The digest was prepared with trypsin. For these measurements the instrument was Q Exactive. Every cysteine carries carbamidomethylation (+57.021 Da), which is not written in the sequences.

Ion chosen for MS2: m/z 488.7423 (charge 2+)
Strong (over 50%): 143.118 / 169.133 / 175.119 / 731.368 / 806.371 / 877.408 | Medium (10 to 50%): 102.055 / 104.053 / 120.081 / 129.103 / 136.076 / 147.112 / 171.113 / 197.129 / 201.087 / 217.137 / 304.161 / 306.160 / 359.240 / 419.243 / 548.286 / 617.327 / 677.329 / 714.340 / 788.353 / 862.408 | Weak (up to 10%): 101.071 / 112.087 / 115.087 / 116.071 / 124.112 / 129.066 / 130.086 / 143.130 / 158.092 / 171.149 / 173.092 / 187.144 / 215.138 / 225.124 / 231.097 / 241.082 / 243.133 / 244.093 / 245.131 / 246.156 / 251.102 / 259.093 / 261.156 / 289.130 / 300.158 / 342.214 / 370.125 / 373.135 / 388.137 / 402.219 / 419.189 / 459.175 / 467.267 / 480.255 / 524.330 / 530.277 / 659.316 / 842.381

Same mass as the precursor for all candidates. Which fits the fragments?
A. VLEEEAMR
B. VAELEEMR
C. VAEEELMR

Which one? C, VAEEELMR. In terms of matched b and y ions, the counts are 3 for A, 7 for B and 9 for C.

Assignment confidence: near certain, 99%
Marked peaks:
* 175.12 = y1
* 306.16 = y2
* 419.24 = y3
* 548.29 = y4
* 677.33 = y5
* 806.37 = y6
* 877.41 = y7
* 171.11 = b2
* 300.16 = b3
* 158.09 = y1-NH3
* 289.13 = y2-NH3
* 402.22 = y3-NH3
* 530.28 = y4-H2O
* 659.32 = y5-H2O
* 788.35 = y6-H2O
* 143.12 = a2
* 173.09 = int. AE-CO
* 201.09 = int. AE
* 215.14 = int. EL-CO
* 217.14 = int. LM-CO
* 225.12 = int. EL-H2O
* 231.10 = int. EE-CO
* 241.08 = int. EE-H2O
* 243.13 = int. EL
* 245.13 = int. LM
* 259.09 = int. EE
* 370.13 = int. EEE-H2O
* 388.14 = int. EEE
* 459.18 = int. AEEE
* 102.06 = imm(E)
* 104.05 = imm(M)
* 112.09 = imm(R-NH3)